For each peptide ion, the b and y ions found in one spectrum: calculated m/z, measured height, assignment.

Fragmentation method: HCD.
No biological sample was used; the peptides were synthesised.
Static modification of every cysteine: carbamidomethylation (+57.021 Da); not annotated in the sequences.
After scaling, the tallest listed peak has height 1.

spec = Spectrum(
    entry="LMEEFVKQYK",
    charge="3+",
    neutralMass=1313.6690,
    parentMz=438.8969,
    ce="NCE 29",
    x=[147.113,245.132,310.176,406.737,438.235,471.258,535.779,566.330,601.300,665.398,812.466,941.509,1070.552],
    ab=[0.32,0.05,0.21,0.20,0.42,0.21,0.50,0.40,1.00,0.23,0.45,0.38,0.18],
    assignment=["y1","b2","y2","y6++","y3","y7++","y8++","y4","y9++","y5","y6","y7","y8"]
)

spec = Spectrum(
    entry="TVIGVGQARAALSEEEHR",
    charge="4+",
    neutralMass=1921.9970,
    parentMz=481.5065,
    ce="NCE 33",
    x=[156.593,175.119,201.123,312.178,350.156,393.672,441.220,450.215,485.243,518.266,537.273,570.263,574.968,599.302,634.821,655.377,698.850,727.361,776.895,786.338,805.406,806.420,899.422,1041.496],
    ab=[0.02,0.16,0.37,0.14,0.01,0.06,0.07,0.02,0.03,0.05,0.09,0.12,0.04,0.04,0.10,0.01,0.08,0.93,0.22,0.16,1.00,0.39,0.02,0.03],
    assignment=["y2++","y1","b2","y2","y5++","y6++","y3","y7++","y13+++","y14+++","y15+++","y4","y16+++","y10++","y11++","b7","y12++","y13++","y14++","y6","y15++","b16++","y7","y9"]
)

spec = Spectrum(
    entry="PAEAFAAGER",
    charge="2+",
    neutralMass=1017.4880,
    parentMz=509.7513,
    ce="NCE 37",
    x=[169.097,175.119,298.140,304.162,361.183,369.177,432.220,503.257,516.245,587.282,650.326,721.363,850.405,921.442],
    ab=[0.94,0.34,0.54,0.02,0.14,0.23,0.27,0.55,0.03,0.01,0.70,0.86,0.99,1.00],
    assignment=["b2","y1","b3","y2","y3","b4","y4","y5","b5","b6","y6","y7","y8","y9"]
)

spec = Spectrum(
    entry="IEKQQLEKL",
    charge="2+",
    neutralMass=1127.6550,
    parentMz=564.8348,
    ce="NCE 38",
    x=[132.102,243.134,260.197,370.719,371.229,389.239,443.771,499.287,502.324,508.293,627.346,630.382,740.430,758.441,869.473,886.536,997.568,1015.578],
    ab=[0.16,0.62,1.00,0.05,0.24,0.25,0.24,0.59,0.24,0.19,0.60,0.21,0.29,0.25,0.13,0.62,0.10,0.46],
    assignment=["y1","b2","y2","b6++","b3","y3","y7++","b4","y4","y8++","b5","y5","b6","y6","b7","y7","b8","y8"]
)

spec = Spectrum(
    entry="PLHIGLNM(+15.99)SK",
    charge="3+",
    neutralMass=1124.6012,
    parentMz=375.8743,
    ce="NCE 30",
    x=[147.113,174.605,211.144,231.147,234.145,259.658,304.657,316.200,348.203,373.221,381.180,458.239,461.287,495.223,514.781,518.309,608.307,631.393,665.329,745.436,778.413],
    ab=[0.15,0.09,0.03,0.05,0.18,0.18,0.03,0.02,1.00,0.09,0.18,0.11,0.04,0.38,0.04,0.36,0.12,0.07,0.42,0.05,0.14],
    assignment=["y1","b3++","b2","b4++","y2","b5++","y5++","b6++","b3","b7++","y3","y8++","b4","y4","y9++","b5","y5","b6","y6","b7","y7"]
)

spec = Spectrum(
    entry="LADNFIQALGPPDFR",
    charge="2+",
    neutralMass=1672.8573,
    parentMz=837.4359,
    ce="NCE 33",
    x=[175.119,185.128,300.155,322.187,414.198,437.214,534.267,561.267,631.320,674.351,688.341,745.375,801.425,802.409,872.462,873.446,986.531,1000.521,1043.552,1113.605,1260.674,1374.716,1489.743,1560.781],
    ab=[0.09,0.10,0.08,0.68,0.07,0.04,0.08,0.26,0.51,0.05,1.00,0.01,0.43,0.15,0.49,0.17,0.02,0.76,0.01,0.49,0.13,0.05,0.05,0.02],
    assignment=["y1","b2","b3","y2","b4","y3","y4","b5","y5","b6","y6","y13++","y7","b7","y8","b8","b9","y9","b10","y10","y11","y12","y13","y14"]
)

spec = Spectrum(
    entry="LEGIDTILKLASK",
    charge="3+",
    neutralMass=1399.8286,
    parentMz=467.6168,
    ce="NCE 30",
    x=[147.113,243.134,273.684,300.155,330.226,386.768,413.239,437.292,494.806,528.266,546.361,551.348,579.858,629.314,644.380,659.445,742.398,772.529,855.482,873.577,988.604],
    ab=[0.12,0.51,0.08,0.18,0.09,0.04,0.07,0.04,0.20,0.08,0.82,0.07,0.68,0.25,0.36,1.00,0.16,0.26,0.02,0.21,0.52],
    assignment=["y1","b2","y5++","b3","y6++","y7++","b4","y8++","y9++","b5","y5","y10++","y11++","b6","y12++","y6","b7","y7","b8","y8","y9"]
)

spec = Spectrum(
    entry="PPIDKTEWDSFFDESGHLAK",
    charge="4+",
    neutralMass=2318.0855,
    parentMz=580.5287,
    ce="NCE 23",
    x=[147.113,218.150,306.677,331.234,371.198,391.208,428.712,484.248,502.246,525.314,541.761,585.277,612.346,619.296,658.812,663.627,676.810,701.322,709.001,725.001,732.346,741.352,769.849,789.859,854.380,856.416,1003.484],
    ab=[0.19,0.12,0.31,0.12,0.25,0.06,0.25,0.06,0.19,0.31,0.19,0.25,0.62,0.19,0.81,0.25,0.12,0.19,0.06,0.25,0.19,1.00,0.19,0.69,0.12,0.38,0.06],
    assignment=["y1","y2","y6++","y3","y7++","b7++","y8++","b8++","y9++","y5","b9++","b10++","y6","y11++","b11++","b17+++","y12++","b18+++","y18+++","b19+++","b12++","y19+++","y13++","b13++","b14++","y8","y9"]
)